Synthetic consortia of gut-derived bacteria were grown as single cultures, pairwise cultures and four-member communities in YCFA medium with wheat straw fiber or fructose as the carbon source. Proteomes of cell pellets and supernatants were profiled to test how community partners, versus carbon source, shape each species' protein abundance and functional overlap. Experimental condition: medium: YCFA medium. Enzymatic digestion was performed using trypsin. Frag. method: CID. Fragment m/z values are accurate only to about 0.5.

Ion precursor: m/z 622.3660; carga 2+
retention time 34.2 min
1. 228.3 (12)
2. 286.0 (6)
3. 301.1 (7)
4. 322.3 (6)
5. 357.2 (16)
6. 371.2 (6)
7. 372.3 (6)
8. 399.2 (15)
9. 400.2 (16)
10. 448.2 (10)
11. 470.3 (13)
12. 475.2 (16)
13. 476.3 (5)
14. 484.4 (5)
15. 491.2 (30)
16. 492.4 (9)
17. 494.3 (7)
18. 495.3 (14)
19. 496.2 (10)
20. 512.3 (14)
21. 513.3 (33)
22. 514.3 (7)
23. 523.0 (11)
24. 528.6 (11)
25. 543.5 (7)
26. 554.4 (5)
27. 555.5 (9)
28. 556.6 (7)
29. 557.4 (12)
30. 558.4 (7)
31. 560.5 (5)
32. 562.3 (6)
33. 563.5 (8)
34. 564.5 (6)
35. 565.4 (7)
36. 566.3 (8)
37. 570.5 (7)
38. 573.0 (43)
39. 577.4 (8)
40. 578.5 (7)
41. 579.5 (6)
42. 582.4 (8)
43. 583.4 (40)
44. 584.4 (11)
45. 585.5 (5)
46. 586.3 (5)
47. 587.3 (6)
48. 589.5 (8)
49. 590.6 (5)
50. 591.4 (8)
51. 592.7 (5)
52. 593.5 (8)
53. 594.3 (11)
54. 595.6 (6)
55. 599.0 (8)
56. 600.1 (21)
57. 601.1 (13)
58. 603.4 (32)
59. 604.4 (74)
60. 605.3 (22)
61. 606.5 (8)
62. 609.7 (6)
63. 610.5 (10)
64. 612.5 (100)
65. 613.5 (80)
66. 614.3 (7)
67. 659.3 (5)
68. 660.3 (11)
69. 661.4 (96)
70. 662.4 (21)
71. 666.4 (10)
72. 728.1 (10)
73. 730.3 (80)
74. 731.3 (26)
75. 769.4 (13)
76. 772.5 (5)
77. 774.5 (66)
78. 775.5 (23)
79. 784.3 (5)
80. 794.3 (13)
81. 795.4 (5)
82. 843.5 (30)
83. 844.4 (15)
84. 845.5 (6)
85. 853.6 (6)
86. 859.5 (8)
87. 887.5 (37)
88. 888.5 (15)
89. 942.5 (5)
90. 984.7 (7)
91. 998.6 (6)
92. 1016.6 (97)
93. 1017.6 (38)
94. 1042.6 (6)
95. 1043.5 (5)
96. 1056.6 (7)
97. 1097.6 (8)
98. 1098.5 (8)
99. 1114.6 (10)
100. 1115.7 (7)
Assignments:
y4: 475.2
y5: 604.4
y6: 661.4
y7: 774.5
y8: 887.5
y9: 1016.6
y10^2+: 573.0
b2: 228.3
b3: 357.2
b4: 470.3
b5: 583.4
b7: 769.4
b9: 984.7
b10: 1097.6
y3-NH3: 371.2
y5-H2O: 586.3
y5-NH3: 587.3
y9-H2O: 998.6
b5-H2O: 565.4
b5-NH3: 566.3
y4 M+1: 476.3
b5 M+1: 584.4
y5 M+1: 605.3
y6 M+1: 662.4
y7 M+1: 775.5
y8 M+1: 888.5
y9 M+1: 1017.6
Peptide call: VKEILGESQLK - near certain, 99%
Mods: none
Chemical formula: C55H98N14O18
Monoisotopic mass: 1242.7184 Da
Cleavages seen: 9 of 10
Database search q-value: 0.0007
From protein: Trigger factor (tig, A0A1M6FL79)
Observed mass: 1242.717 Da